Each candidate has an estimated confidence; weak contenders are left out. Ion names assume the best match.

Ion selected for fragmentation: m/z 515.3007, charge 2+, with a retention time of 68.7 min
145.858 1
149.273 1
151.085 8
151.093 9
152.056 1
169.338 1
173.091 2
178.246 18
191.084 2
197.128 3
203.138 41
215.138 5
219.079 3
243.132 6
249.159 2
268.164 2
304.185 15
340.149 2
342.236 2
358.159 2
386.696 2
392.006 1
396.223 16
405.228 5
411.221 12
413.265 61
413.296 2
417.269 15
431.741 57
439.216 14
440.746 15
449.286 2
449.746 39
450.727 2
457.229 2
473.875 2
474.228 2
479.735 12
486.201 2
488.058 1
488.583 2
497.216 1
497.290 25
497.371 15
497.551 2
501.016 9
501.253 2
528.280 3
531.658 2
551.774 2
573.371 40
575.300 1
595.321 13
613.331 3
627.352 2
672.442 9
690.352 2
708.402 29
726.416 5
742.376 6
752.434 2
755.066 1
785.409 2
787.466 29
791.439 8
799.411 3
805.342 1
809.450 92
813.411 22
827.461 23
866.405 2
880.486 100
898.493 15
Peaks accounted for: [(203.138, "y2"), (304.185, "y3"), (417.269, "y4"), (573.371, "y5"), (672.442, "y6"), (787.466, "y7"), (243.132, "b2"), (358.159, "b3"), (457.229, "b4"), (613.331, "b5"), (726.416, "b6"), (827.461, "b7"), (898.493, "b8"), (449.746, "b8++"), (340.149, "b3-H2O"), (439.216, "b4-H2O"), (595.321, "b5-H2O"), (708.402, "b6-H2O"), (809.450, "b7-H2O"), (405.228, "b7-H2O++"), (880.486, "b8-H2O"), (440.746, "b8-H2O++"), (215.138, "a2"), (173.091, "int. TA")]
Ranked matches:
  ELDVRITAL, probability 99%
Mods: none | Elemental formula: C45H80N12O15 | Monoisotopic mass: 1028.5866 Da | Precursor mass error: +0.2 ppm | Share of listed intensity explained: 60% | Cleavages seen: 7 of 8 | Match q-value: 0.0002 | Protein match: Nucleoprotein TPR (TPR, P12270) | Species: Homo sapiens | Residues the ladder does not order: E1-L2
Apparently also in the isolation window: SMADVKFSF (2+, m/z 516.25): b2 219.079, y4 528.280, y5 627.352, y6 742.376, y7 813.411, b8 866.405

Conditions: Material from Homo sapiens was analysed. Sample details: material: CD34-enriched hematopoietic progenitor cells from mobilized blood; clinical group: benign (no hematological malignancy); extract: HLA class I peptides (W6/32 immunoaffinity); method: nano-LC-MS/MS, Orbitrap Fusion Lumos, CID, positive. The peptides were measured without protease digestion. Fragmentation = CID.